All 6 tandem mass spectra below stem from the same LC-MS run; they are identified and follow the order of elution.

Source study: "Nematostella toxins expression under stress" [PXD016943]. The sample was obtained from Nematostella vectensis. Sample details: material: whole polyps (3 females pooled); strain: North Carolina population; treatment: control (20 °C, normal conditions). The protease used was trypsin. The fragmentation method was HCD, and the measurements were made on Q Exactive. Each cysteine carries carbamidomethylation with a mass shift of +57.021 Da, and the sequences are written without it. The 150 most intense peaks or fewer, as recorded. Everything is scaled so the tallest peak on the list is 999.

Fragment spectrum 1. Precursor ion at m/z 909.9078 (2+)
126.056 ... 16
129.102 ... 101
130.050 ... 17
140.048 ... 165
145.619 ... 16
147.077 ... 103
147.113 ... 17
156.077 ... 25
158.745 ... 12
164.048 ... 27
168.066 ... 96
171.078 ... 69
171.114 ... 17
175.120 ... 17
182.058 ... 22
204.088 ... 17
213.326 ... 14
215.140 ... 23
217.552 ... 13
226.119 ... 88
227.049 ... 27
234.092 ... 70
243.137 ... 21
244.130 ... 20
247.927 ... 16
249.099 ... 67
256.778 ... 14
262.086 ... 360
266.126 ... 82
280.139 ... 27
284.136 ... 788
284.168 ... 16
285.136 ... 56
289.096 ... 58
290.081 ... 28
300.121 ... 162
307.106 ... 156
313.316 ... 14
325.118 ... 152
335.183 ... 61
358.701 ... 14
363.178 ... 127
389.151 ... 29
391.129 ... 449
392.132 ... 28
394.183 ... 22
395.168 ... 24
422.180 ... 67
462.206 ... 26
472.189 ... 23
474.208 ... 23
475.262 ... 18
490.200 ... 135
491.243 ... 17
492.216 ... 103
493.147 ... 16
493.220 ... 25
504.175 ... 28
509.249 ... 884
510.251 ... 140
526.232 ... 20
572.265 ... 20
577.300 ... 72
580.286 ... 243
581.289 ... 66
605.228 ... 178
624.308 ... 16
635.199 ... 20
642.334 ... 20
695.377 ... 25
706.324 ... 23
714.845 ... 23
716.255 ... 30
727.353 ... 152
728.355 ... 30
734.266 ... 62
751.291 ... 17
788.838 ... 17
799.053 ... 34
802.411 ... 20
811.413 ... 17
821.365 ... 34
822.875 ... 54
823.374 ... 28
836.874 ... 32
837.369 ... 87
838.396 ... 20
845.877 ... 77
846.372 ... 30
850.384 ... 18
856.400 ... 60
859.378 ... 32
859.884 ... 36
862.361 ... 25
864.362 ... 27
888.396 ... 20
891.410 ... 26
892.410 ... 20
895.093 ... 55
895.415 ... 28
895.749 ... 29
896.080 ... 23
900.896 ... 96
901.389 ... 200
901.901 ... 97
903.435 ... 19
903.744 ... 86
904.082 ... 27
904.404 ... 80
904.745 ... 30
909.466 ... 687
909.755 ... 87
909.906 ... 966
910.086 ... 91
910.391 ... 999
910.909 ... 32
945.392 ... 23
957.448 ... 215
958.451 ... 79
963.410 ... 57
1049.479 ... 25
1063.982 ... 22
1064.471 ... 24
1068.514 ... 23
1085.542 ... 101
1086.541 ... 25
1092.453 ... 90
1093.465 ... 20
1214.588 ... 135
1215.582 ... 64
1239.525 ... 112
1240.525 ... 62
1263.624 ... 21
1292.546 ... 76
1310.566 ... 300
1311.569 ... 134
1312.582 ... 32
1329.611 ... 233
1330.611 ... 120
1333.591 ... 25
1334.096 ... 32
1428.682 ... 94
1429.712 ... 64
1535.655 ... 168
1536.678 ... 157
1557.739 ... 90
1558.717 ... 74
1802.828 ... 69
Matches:
* TCEVDEKTEFAPQHQ (confidence 99%)
Assigned peaks: y1 (147.077), y2 (284.136), y4 (509.249), y5 (580.286), y6 (727.353), y7 (856.400), y8 (957.448), y9 (1085.542), y10 (1214.588), y11 (1329.611), y12 (1428.682), y12^2 (714.845), y13 (1557.739), y14^2 (859.378), b2 (262.086), b3 (391.129), b4 (490.200), b5 (605.228), b6 (734.266), b7 (862.361), b8 (963.410), b9 (1092.453), b10 (1239.525), b11 (1310.566), b14^2 (836.874), y1-NH3 (130.050), y2-H2O (266.126), y3-H2O (394.183), y3-NH3 (395.168), y4-NH3 (492.216), y7-H2O (838.396), y9-NH3 (1068.514), y12-NH3^2 (706.324), y14-H2O^2 (850.384), b4-H2O (472.189), b6-H2O (716.255), b8-H2O (945.392), b11-H2O (1292.546), a2 (234.092), a4 (462.206), p-H2O^2 (900.896), p-NH3^2 (901.389), p^2 (909.906), int(PQ) (226.119), int(CE) (290.081), int(PQH) (363.178), int(CEV) (389.151), int(CEVD) (504.175), y2 M+1 (285.136), b3 M+1 (392.132), y4-NH3 M+1 (493.220), y4 M+1 (510.251), y5 M+1 (581.289), y6 M+1 (728.355), y14^2 M+1 (859.884), y8 M+1 (958.451), y9 M+1 (1086.541), b9 M+1 (1093.465), y10 M+1 (1215.582), b10 M+1 (1240.525), b11 M+1 (1311.569), b11 M+2 (1312.582), y11 M+1 (1330.611)

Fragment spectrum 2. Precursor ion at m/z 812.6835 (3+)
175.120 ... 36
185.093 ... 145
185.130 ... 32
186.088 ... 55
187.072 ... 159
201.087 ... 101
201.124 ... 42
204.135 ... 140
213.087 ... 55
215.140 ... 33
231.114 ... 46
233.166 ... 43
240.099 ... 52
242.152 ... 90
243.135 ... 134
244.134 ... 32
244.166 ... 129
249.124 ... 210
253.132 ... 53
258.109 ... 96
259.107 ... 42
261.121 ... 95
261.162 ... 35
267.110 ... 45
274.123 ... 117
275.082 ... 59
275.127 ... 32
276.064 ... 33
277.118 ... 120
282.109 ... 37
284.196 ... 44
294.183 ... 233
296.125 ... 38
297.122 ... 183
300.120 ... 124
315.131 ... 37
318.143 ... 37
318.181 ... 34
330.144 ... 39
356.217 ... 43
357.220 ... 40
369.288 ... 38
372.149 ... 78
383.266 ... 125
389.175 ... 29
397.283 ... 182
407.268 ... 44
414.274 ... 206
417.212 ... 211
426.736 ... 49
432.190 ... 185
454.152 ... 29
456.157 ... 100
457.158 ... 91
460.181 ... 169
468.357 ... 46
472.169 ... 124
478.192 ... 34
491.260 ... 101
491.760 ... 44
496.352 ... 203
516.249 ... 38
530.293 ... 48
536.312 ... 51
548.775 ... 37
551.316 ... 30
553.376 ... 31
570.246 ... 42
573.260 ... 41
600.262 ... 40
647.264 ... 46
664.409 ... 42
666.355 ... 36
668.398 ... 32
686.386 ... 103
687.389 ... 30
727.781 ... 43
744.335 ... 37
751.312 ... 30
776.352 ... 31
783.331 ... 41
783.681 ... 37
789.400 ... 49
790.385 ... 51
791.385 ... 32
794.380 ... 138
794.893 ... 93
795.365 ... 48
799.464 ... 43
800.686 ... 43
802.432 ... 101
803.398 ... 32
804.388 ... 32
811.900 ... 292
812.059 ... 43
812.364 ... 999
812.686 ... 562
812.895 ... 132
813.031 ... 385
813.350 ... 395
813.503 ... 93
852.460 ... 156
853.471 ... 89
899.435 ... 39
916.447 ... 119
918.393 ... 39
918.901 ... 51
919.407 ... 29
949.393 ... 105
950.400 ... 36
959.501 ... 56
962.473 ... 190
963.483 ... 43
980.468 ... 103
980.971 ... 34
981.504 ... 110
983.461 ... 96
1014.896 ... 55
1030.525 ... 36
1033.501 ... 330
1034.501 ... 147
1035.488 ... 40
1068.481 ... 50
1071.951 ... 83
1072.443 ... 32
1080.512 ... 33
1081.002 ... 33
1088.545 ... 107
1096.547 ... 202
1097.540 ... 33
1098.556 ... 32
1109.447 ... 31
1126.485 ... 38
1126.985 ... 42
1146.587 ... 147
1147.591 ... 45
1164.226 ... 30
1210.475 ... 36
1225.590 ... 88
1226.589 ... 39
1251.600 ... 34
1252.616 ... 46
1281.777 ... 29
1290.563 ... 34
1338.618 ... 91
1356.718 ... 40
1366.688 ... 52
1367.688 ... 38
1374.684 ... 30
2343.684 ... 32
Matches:
* SPDGDKYADCTEDEGMKELFK selected as M+1 (confidence 90%)
Assigned peaks: y2 (294.183), y3 (407.268), y3^2 (204.135), y4 (536.312), y5 (664.409), y7 (852.460), y7^2 (426.736), y8 (981.504), y8^2 (491.260), y9 (1096.547), y9^2 (548.775), y10 (1225.590), y15^2 (918.393), y18^2 (1068.481), b2 (185.093), b3 (300.120), b5 (472.169), b6 (600.262), b9 (949.393), b10 (1109.447), b11 (1210.475), b13^2 (727.781), b18^2 (1014.896), b3-H2O (282.109), b5-H2O (454.152), y8^2 M+1 (491.760), y7 M+1 (853.471), y15^2 M+1 (918.901), y15^2 M+2 (919.407), b9 M+1 (950.400), y10 M+1 (1226.589)

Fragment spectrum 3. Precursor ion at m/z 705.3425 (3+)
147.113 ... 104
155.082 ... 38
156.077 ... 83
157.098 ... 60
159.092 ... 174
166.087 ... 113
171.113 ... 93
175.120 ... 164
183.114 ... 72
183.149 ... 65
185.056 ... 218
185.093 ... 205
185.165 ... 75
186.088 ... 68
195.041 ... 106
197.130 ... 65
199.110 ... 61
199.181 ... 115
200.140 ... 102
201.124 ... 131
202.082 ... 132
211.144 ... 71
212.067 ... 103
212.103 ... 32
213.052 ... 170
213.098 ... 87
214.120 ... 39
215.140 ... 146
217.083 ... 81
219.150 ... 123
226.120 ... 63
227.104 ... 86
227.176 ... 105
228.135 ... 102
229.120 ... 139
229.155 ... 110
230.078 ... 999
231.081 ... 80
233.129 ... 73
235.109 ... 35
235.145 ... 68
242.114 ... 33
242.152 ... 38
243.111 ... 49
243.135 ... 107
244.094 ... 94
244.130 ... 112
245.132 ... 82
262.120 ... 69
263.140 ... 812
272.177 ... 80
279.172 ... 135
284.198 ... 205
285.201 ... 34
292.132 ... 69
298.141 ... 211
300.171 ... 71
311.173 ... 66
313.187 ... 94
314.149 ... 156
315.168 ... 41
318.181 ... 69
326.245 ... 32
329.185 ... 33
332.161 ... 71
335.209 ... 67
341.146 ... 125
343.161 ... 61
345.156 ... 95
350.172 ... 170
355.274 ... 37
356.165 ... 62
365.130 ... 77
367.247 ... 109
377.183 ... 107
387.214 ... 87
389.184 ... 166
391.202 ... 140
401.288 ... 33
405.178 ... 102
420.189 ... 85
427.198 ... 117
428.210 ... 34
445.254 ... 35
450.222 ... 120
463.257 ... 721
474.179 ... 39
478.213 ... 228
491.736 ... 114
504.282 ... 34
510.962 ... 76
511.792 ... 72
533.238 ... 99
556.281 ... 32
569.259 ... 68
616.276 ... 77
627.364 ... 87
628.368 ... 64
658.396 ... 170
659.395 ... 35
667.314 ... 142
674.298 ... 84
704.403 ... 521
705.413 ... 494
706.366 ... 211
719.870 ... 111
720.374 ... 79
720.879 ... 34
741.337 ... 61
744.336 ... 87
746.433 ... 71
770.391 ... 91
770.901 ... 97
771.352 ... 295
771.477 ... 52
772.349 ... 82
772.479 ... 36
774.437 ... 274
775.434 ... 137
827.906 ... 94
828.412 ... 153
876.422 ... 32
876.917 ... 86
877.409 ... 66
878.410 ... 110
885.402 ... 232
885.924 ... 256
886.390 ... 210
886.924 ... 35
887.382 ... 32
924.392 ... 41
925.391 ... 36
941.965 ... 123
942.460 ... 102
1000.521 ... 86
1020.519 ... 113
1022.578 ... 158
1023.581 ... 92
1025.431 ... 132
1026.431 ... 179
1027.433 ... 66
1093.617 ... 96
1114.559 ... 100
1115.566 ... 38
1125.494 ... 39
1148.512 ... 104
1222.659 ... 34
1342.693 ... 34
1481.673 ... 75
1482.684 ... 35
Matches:
* DNIDDTSEEAHNLGAEILR selected as M+2 (confidence 99%)
Assigned peaks: y1 (175.120), y3 (401.288), y6 (658.396), y7 (771.477), y9 (1022.578), y9^2 (511.792), y10 (1093.617), y11 (1222.659), y13^2 (719.870), y14^2 (770.391), y15^2 (827.906), y17^2 (941.965), b2 (230.078), b3 (343.161), y16-H2O^2 (876.422), y16-NH3^2 (876.917), b2-H2O (212.067), b2-NH3 (213.052), a2 (202.082), a3 (315.168), int(LGA) (242.152), b2 M+1 (231.081), y6 M+1 (659.395), y13^2 M+1 (720.374), y13^2 M+2 (720.879), y7 M+1 (772.479), y15^2 M+1 (828.412), y17^2 M+1 (942.460), y9 M+1 (1023.581)

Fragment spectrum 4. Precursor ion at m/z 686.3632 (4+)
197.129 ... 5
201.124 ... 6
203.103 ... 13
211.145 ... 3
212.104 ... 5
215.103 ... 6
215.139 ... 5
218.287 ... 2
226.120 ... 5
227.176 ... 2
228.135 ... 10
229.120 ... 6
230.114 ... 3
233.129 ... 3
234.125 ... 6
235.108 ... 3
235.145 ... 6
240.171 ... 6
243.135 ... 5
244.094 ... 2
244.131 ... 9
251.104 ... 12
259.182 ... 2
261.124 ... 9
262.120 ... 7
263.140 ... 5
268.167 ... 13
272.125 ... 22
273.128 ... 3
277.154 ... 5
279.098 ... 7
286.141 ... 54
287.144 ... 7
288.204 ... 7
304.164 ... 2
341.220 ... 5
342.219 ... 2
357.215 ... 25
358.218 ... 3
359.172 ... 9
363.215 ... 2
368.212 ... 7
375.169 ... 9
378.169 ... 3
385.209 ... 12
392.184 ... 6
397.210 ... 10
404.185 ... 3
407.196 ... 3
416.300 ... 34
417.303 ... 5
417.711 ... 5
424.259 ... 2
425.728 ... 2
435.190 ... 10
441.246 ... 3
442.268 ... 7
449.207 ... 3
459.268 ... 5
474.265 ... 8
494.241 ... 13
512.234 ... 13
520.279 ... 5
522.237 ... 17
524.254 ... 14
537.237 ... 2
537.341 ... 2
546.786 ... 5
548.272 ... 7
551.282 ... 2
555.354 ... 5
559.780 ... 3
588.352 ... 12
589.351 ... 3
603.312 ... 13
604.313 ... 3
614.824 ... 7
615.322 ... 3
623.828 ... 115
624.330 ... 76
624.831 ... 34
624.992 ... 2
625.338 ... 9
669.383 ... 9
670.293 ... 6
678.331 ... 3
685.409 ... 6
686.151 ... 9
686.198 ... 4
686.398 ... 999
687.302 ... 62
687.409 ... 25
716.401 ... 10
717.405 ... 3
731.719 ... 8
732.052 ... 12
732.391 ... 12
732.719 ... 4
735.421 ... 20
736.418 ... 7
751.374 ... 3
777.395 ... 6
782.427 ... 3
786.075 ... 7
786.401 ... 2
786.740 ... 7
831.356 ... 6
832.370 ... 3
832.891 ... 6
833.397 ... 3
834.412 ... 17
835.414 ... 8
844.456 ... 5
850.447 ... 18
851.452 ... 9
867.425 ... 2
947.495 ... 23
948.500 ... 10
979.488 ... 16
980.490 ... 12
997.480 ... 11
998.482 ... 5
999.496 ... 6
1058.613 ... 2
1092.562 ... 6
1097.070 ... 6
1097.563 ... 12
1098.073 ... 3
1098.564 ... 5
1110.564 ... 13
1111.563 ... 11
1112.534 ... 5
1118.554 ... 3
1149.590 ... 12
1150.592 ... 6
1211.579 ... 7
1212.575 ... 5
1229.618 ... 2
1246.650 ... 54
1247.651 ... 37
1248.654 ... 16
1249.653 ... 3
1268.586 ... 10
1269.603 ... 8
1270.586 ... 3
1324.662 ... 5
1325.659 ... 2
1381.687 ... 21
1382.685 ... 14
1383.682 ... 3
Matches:
* IGDVYPVGHTADVGIPGLEDFGDLRK selected as M+2 (confidence 99%)
Assigned peaks: y3 (416.300), y5 (588.352), y6 (735.421), y6^2 (368.212), y7 (850.447), y7^2 (425.728), y8 (979.488), y9 (1092.562), y9^2 (546.786), y10 (1149.590), y11 (1246.650), y11^2 (623.828), y21^2 (1097.070), y21^3 (731.719), y22^3 (786.075), b3 (286.141), b4 (385.209), b5 (548.272), b11 (1110.564), b13 (1324.662), b14 (1381.687), y11-NH3 (1229.618), y11-H2O^2 (614.824), a4 (357.215), a5 (520.279), int(PV) (197.129), int(DL-CO) (201.124), int(IP) (211.145), int(DV) (215.103), int(LE-CO) (215.139), int(DL) (229.120), int(YP-CO) (233.129), int(VY-CO) (235.145), int(LE) (243.135), int(YP) (261.124), int(VY) (263.140), int(GIP) (268.167), int(GDV) (272.125), int(DVY) (378.169), int(PGLE) (397.210), int(GDVY) (435.190), int(PGLED) (512.234), int(GDV) M+1 (273.128), b3 M+1 (287.144), a4 M+1 (358.218), y3 M+1 (417.303), y5 M+1 (589.351), y11-H2O^2 M+1 (615.322), y11^2 M+1 (624.330), y11^2 M+2 (624.831), y11^2 M+3 (625.338), y21^3 M+1 (732.052), y21^3 M+2 (732.391), y6 M+1 (736.418), y7 M+1 (851.452), y8 M+1 (980.490), y21^2 M+1 (1097.563), y21^2 M+2 (1098.073), b11 M+1 (1111.563), y10 M+1 (1150.592), y11 M+1 (1247.651), y11 M+2 (1248.654), y11 M+3 (1249.653), b13 M+1 (1325.659), b14 M+1 (1382.685), b14 M+2 (1383.682)

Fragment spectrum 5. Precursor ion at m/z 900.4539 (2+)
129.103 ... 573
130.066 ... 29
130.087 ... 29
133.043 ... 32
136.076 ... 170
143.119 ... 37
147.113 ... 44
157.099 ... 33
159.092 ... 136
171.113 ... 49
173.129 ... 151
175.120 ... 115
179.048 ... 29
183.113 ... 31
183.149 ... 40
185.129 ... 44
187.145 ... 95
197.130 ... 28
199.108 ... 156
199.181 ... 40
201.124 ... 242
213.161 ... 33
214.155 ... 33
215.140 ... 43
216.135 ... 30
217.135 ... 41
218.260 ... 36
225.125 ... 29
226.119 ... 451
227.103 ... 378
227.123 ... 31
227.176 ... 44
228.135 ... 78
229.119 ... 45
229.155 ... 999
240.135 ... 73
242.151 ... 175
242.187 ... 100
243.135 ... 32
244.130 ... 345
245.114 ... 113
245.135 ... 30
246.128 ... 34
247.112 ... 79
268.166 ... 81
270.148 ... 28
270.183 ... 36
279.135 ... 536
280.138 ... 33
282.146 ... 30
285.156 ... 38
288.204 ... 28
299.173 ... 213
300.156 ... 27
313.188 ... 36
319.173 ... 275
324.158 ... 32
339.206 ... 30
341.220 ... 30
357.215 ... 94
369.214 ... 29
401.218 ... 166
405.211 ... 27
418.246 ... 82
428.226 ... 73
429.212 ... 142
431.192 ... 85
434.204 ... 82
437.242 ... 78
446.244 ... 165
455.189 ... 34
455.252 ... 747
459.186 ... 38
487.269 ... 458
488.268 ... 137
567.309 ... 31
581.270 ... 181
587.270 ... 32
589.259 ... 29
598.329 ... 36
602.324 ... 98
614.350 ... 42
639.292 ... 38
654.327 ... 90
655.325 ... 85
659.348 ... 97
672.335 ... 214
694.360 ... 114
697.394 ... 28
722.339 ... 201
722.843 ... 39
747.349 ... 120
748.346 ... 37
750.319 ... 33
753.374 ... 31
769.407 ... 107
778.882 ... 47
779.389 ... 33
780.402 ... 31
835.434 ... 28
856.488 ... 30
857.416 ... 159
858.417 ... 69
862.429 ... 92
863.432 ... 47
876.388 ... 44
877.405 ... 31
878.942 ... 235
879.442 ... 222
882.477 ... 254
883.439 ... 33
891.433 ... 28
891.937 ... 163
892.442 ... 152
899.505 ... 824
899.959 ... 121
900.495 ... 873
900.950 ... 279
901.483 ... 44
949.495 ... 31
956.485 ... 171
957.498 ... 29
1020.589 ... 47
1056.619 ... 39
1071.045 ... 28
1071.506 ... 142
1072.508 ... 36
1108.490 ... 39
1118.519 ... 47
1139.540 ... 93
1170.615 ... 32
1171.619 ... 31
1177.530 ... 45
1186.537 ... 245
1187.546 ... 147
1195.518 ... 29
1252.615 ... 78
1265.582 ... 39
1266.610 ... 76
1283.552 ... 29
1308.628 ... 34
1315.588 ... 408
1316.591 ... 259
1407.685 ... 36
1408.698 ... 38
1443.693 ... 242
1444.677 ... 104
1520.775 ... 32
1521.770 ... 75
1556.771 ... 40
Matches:
* [+43.0058]-SLLKEDDVYIFDSGR (confidence 85%)
Assigned peaks: y1 (175.120), y3 (319.173), y4 (434.204), y5 (581.270), y6 (694.360), y7 (857.416), y7^2 (429.212), y8 (956.485), y9 (1071.506), y10 (1186.537), y11 (1315.588), y12 (1443.693), y12^2 (722.339), y13 (1556.771), y13^2 (778.882), y14^2 (835.434), b2 (244.130), b3 (357.215), b5 (614.350), b2-H2O (226.119), b3-H2O (339.206), a2 (216.135), p-H2O^2 (891.433), p-NH3^2 (891.937), Imm-Y (136.076), b2-H2O M+1 (227.123), b2 M+1 (245.135), y12^2 M+1 (722.843), y13^2 M+1 (779.389), y7 M+1 (858.417), p-NH3^2 M+1 (892.442), y9 M+1 (1072.508), y10 M+1 (1187.546), y11 M+1 (1316.591)

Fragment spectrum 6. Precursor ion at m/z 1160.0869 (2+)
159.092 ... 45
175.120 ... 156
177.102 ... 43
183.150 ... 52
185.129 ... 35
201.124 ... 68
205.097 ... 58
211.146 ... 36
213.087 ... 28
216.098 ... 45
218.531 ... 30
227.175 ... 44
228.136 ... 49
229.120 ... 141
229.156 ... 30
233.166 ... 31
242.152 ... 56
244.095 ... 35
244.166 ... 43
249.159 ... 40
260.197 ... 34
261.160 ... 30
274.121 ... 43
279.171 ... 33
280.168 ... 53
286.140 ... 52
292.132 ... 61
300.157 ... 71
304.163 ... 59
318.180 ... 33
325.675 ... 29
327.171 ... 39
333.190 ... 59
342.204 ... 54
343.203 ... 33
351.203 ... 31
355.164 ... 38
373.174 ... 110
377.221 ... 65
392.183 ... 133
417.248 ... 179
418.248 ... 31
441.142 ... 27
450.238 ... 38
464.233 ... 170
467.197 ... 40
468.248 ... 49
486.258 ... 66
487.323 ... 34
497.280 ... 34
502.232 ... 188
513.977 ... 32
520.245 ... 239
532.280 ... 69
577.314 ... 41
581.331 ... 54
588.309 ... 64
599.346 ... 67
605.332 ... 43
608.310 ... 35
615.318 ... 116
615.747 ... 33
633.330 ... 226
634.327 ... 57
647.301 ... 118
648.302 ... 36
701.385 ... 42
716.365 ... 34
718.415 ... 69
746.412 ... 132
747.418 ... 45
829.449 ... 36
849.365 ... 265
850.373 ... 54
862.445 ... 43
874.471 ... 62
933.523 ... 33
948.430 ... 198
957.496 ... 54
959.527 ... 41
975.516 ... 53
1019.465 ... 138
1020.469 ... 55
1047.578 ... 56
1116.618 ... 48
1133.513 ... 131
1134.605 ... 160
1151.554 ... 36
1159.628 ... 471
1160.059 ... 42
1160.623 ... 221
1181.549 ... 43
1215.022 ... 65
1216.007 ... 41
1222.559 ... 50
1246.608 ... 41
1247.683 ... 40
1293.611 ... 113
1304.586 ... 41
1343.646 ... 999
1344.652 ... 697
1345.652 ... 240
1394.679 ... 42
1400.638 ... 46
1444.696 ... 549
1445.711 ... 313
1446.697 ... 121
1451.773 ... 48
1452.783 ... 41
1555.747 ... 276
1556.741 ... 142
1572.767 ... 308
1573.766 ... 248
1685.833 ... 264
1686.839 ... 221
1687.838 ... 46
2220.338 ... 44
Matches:
* FSGLDLLQTPLNAVSDDDIER selected as M+1 (confidence 99%)
Assigned peaks: y1 (175.120), y2 (304.163), y3 (417.248), y4 (532.280), y5 (647.301), y7 (849.365), y8 (948.430), y9 (1019.465), y10 (1133.513), y11 (1246.608), y12 (1343.646), y13 (1444.696), y14 (1572.767), y15 (1685.833), b3 (292.132), b5 (520.245), b6 (633.330), b7 (746.412), b8 (874.471), b9 (975.516), y14-NH3 (1555.747), b3-H2O (274.121), b5-H2O (502.232), b6-H2O (615.318), b9-H2O (957.496), b14-H2O (1451.773), a6 (605.332), a7 (718.415), int(PL-CO) (183.150), int(LD-CO) (201.124), int(PL) (211.146), int(LL) (227.175), int(LN) (228.136), int(LD) (229.120), int(LQ) (242.152), int(GLD) (286.140), int(QTP) (327.171), int(LDL) (342.204), int(SGLD) (373.174), y3 M+1 (418.248), y5 M+1 (648.302), b7 M+1 (747.418), y7 M+1 (850.373), y9 M+1 (1020.469), y12 M+1 (1344.652), y12 M+2 (1345.652), y13 M+1 (1445.711), b14-H2O M+1 (1452.783), y14-NH3 M+1 (1556.741), y14 M+1 (1573.766), y15 M+1 (1686.839), y15 M+2 (1687.838)